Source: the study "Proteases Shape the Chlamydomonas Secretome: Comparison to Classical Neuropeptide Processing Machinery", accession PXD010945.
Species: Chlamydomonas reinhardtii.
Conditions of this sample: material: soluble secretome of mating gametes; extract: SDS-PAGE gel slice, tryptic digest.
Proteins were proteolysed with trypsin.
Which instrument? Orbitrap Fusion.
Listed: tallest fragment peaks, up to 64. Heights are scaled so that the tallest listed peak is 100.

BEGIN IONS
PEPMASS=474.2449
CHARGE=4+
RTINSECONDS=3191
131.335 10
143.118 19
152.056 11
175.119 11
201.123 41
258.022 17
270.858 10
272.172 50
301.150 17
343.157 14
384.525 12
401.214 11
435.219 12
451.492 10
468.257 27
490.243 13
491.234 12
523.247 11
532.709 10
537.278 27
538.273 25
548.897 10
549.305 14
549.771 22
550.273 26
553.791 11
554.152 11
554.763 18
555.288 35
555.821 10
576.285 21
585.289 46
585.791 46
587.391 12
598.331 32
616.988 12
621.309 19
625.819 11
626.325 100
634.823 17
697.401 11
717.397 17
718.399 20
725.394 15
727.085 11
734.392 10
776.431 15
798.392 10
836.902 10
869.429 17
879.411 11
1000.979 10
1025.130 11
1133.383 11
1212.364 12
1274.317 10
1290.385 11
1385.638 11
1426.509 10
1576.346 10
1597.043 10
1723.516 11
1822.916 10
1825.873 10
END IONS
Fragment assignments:
y1+ 175.12
y2+ 272.17
internal ATQ 301.15
y5++ 343.16
y3+ 401.21
y7++ 435.22
b4+ 468.26
y8-H2O++ 490.24
b5-H2O+ 537.28
y4+ 538.27
y9++ 549.77
y9++ isotope 550.27
b5+ 555.29
y10-H2O++ 576.29
y10++ 585.29
y10++ isotope 585.79
a6+ 598.33
y5-CH4SO+ 621.31
y11-H2O++ 625.82
b6+ 626.33
y11++ 634.82
a7+ 697.40
b7+ 725.39
y6-CH4SO+ 734.39
y6+ 798.39
y7+ 869.43
Interpretation: RPVDSAVATQALM[Oxidation]HEPR
Conf.: 99%
Precursor error: -1.2 ppm
Intensity explained: 57%
Backbone bonds with an ion: 12 of 16
Protein: Peptidase M16C associated domain-containing protein (CHLRE_01g020918v5, A0A2K3E651)
Residues: 334-350
Organism: Chlamydomonas reinhardtii
Order not fixed by the main ion series: R1-D4, T9-Q10